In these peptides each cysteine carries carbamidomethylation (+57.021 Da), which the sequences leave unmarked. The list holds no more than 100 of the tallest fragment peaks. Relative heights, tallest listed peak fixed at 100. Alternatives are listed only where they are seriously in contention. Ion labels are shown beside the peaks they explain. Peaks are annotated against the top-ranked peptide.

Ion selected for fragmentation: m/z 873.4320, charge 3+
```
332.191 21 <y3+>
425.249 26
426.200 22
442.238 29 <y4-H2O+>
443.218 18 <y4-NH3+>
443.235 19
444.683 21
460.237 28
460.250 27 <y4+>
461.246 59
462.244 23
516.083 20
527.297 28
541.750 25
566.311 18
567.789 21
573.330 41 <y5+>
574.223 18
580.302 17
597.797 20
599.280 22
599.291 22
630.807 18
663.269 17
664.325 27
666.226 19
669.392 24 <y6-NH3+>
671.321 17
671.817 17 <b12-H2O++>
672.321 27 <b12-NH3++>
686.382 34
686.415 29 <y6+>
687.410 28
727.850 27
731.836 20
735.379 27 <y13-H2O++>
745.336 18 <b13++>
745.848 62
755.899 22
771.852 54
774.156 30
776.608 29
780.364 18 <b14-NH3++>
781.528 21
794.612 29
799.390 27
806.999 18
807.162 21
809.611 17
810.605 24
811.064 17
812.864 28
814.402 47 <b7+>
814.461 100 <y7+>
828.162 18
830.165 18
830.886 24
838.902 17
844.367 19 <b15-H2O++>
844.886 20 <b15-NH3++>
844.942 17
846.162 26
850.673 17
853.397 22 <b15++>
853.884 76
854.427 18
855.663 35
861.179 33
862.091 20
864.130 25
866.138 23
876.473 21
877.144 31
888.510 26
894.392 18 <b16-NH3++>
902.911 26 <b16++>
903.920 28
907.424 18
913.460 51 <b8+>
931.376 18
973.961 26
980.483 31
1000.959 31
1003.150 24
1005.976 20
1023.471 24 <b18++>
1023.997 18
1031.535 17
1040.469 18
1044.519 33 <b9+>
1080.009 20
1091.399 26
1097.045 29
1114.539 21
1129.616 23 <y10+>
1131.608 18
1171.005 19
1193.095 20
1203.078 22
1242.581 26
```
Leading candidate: YTLLHDAVMSTQESEVQLLQNAK
Conf.: 90%
Lower-ranked matches: nothing close
Elemental formula: C113H184N30O39S | Mass error: -12.1 ppm | Explained intensity: 26% | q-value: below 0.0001 | Precursor neutral mass: 2617.274 Da

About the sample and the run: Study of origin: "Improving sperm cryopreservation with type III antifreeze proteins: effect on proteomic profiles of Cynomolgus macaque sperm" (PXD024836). Sample details: organism: Macaca fascicularis; material: sperm. The peptides result from digestion with trypsin. The instrument was timsTOF Pro.